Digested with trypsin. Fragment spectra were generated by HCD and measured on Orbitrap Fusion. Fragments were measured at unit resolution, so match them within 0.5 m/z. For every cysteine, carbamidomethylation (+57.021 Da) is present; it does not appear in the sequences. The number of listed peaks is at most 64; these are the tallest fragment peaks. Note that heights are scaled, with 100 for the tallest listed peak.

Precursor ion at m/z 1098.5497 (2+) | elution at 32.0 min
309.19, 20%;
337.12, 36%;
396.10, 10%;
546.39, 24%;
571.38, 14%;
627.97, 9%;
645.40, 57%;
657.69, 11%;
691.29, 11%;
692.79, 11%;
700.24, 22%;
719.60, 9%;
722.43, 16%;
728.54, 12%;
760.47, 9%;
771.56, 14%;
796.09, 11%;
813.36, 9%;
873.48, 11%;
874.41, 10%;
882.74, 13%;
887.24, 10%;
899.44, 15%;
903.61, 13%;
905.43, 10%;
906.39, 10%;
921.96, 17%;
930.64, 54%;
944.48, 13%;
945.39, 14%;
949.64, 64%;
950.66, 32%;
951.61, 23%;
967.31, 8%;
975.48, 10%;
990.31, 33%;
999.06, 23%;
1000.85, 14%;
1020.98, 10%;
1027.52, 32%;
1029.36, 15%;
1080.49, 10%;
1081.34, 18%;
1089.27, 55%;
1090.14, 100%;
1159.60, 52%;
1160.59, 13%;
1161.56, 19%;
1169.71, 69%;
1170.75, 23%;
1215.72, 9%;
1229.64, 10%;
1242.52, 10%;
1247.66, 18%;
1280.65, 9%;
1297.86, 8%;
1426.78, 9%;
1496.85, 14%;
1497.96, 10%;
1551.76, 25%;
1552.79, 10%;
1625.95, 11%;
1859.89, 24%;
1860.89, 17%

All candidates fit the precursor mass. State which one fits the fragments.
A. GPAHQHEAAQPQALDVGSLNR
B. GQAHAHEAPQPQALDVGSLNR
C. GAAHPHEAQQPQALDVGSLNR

C fits best. Tally of matched b and y ions: 11 for A, 10 for B and 20 for C.

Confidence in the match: 99%
Fragment assignments: y11 at 1169.71, y6 at 645.40, prec-18^2+ at 1089.27, y17^2+ at 930.64, b4 at 337.12, y18-18^2+ at 990.31, b10 at 1027.52, b15 at 1551.76, y17 at 1859.89, y5 at 546.39, y18^2+ at 999.06, y11 M+1 at 1170.75, b7 at 700.24, a4 at 309.19, y17 M+1 at 1860.89, b9 at 899.44, y14 at 1496.85, b6 at 571.38, b8 at 771.56, y9 at 944.48, y15 at 1625.95, y8 at 873.48, b15 M+1 at 1552.79, y14 M+1 at 1497.96, y15^2+ at 813.36, y7 at 760.47, y12-17 at 1280.65, y12 at 1297.86